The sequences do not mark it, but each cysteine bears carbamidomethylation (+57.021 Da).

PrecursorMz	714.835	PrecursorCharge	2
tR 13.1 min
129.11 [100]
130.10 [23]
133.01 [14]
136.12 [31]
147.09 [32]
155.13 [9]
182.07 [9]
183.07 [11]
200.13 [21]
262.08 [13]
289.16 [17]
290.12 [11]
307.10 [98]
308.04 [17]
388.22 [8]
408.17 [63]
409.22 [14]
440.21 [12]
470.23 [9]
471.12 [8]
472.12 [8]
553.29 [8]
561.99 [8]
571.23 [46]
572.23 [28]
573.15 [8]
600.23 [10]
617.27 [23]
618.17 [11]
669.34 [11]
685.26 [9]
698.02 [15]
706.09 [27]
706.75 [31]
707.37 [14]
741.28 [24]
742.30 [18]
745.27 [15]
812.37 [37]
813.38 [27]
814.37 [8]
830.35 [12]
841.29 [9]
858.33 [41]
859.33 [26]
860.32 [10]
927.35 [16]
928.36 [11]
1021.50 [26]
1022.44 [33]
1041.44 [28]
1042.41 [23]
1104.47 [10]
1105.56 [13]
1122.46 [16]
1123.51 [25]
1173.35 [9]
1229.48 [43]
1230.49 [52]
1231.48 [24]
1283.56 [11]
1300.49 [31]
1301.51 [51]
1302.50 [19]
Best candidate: KAGMNDAGLYTCK, 99%
Elemental formula: C59H97N17O20S2; Calculated monoisotopic mass: 1427.6537 Da; Intensity explained: 65%; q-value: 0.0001; Protein match: Titin (TTN, Q8WZ42); Protein positions: 9238-9250; Organism: Homo sapiens; Residues the ladder does not order: G3-M4
Peak annotations: 147.09 [y1]; 307.10 [y2]; 408.17 [y3]; 571.23 [y4]; 741.28 [y6]; 812.37 [y7]; 927.35 [y8]; 1041.44 [y9]; 1229.48 [y11]; 1300.49 [y12]; 200.13 [b2]; 388.22 [b4]; 617.27 [b6]; 745.27 [b8]; 858.33 [b9]; 1021.50 [b10]; 1122.46 [b11]; 129.11 [y1-H2O]; 289.16 [y2-H2O]; 1283.56 [y12-NH3]; 182.07 [b2-H2O]; 183.07 [b2-NH3]; 600.23 [b6-NH3]; 841.29 [b9-NH3]; 1104.47 [b11-H2O]; 1105.56 [b11-NH3]; 830.35 [a9]; 706.09 [prec-H2O^2]; 706.75 [prec-NH3^2]; 136.12 [imm. Y]; 409.22 [y3+i]; 618.17 [b6+i]; 859.33 [b9+i]; 928.36 [y8+i]; 1042.41 [y9+i]

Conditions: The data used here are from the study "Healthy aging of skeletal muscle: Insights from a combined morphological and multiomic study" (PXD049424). Sampled organism(s): Homo sapiens. Conditions of this sample: material: skeletal muscle biopsy; clinical group: healthy (no neuromuscular disorder); extract: whole tissue protein lysate, tryptic digest. Digestion protease: trypsin. Peptides were fragmented with HCD and the spectra were recorded on Orbitrap Fusion Lumos. The fragment scans are low resolution (about ±0.5 m/z).